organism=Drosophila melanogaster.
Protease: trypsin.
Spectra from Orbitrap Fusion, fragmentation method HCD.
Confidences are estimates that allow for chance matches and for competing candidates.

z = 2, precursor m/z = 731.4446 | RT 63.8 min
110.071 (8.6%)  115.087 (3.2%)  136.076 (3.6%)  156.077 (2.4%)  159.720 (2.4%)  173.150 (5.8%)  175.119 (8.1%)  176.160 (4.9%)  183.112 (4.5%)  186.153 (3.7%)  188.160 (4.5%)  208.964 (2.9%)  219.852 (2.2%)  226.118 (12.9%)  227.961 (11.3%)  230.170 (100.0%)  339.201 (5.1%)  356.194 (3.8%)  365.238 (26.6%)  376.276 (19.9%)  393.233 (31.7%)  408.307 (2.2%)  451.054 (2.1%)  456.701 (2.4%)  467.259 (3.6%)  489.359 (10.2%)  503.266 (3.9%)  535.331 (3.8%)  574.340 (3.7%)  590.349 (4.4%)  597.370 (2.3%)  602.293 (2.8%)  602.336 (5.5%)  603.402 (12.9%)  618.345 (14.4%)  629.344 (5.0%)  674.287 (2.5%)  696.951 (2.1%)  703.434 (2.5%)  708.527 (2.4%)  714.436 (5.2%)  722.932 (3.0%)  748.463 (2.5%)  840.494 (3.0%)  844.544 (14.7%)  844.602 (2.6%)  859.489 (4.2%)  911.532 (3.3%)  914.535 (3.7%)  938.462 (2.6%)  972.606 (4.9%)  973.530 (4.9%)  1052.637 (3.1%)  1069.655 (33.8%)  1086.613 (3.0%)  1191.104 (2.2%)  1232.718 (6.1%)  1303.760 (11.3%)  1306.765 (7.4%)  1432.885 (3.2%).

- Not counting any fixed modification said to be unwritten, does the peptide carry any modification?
  Yes, the peptide has a TMT 6/10/11-plex tag on the N-terminus and a TMT 6/10/11-plex tag on K8.

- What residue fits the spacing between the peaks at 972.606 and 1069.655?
  Spacing 97.049 -> proline (P), residue mass 97.053.

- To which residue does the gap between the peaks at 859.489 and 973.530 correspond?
  That is a gap of 114.041, so it matches asparagine (N) (residue mass 114.043).

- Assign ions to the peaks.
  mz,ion
376.28,y1 +K[TMT6plex]
489.36,y2 +L
603.40,y3 +N
844.54,y5 +LQ
972.61,y6 +Q
1069.66,y7 +P
535.33,y7^2+
393.23,b1 +[TMT6plex]-Y
618.35,b3 +PQ
859.49,b5 +LQ
973.53,b6 +N
1086.61,b7 +L
714.44,y4-NH3
1052.64,y7-NH3
365.24,a1
590.35,a3
722.93,precursor-NH3^2+
226.12,int. PQ
339.20,int. PQL
356.19,int. LQN
467.26,int. PQLQ
136.08,immonium Y
230.17,intact tag

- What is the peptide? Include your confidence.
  {"[TMT6plex]-YPQLQNLK[TMT6plex]": "very high, 99%"}

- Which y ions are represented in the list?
  y1, y2, y3, y5, y6 and y7.

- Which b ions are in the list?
  b1, b3, b5, b6 and b7.

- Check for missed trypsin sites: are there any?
  Zero missed sites.